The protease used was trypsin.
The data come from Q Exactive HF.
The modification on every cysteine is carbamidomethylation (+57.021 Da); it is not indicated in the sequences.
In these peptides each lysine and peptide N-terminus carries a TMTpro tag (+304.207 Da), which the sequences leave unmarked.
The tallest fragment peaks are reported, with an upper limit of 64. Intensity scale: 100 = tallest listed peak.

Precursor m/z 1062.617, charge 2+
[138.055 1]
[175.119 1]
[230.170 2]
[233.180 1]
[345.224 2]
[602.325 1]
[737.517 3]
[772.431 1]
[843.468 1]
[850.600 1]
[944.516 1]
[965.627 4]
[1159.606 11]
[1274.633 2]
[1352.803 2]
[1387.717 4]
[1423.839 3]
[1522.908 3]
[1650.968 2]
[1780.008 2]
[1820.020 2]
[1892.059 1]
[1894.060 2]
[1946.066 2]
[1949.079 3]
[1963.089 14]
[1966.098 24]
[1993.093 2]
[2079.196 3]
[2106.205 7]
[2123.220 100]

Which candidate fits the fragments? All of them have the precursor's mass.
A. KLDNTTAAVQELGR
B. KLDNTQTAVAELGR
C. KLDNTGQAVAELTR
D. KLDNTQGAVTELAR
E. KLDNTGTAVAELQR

KLDNTTAAVQELGR, labeled A.

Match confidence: 99%
Peaks accounted for: 175.119 (y1); 345.224 (y3); 602.325 (y5); 737.517 (b1); 772.431 (y7); 843.468 (y8); 850.600 (b2); 944.516 (y9); 965.627 (b3); 1159.606 (y11); 1274.633 (y12); 1352.803 (b7); 1387.717 (y13); 1423.839 (b8); 1522.908 (b9); 1650.968 (b10); 1780.008 (b11)